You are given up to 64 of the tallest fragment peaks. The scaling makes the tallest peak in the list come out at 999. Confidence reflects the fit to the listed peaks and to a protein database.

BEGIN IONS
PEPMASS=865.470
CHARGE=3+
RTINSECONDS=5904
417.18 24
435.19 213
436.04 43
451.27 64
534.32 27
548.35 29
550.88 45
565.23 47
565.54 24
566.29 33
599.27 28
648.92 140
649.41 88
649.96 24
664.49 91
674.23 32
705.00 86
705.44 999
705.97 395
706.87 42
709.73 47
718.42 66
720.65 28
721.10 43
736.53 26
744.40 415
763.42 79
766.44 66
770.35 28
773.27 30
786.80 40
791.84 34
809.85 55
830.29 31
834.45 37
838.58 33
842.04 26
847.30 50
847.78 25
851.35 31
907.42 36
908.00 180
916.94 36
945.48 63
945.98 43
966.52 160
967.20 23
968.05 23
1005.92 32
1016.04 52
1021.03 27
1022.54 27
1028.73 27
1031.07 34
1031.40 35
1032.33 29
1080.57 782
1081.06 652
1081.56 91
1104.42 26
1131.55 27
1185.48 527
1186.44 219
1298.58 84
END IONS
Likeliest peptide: [TMTpro]-LRELGINPVLPGYYGNVPDGF, 90%
Modifications: a TMTpro tag on the N-terminus
Explained intensity: 47%
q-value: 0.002
Species: Streptomyces formicae
Stretches of unproven order: L1-V9, P11-G12, G15-N16, P18-F21
Peaks accounted for:
| m/z | ion |
|---|---|
| 705.44 | b10++ or y7 |
| 1080.57 | b17++ |
| 1185.48 | y11 |
| 1186.44 | y11 13C |
| 435.19 | y4 |
| 648.92 | b9++ |
| 1298.58 | y12 |
| 945.48 | b14++ |
| 436.04 | y4 13C |
| 1031.40 | y9 |
| 1031.07 | b16++ |
| 851.35 | y8-NH3 |
| 1032.33 | y9 13C |
| 534.32 | y5 |
| 417.18 | y4-H2O |

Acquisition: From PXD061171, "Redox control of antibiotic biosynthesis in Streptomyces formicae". Derived from Streptomyces formicae. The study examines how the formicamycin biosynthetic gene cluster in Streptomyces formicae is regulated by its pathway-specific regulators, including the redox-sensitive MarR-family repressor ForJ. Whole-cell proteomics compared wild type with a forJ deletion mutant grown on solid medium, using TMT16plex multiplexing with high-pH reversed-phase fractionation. Sample details: material: whole-cell biomass; medium: SFM agar; time: 5 days growth. Digested with trypsin. Instrument: Orbitrap Eclipse (fragmentation by CID). Fragment masses are of low resolution, good to about 0.5 m/z.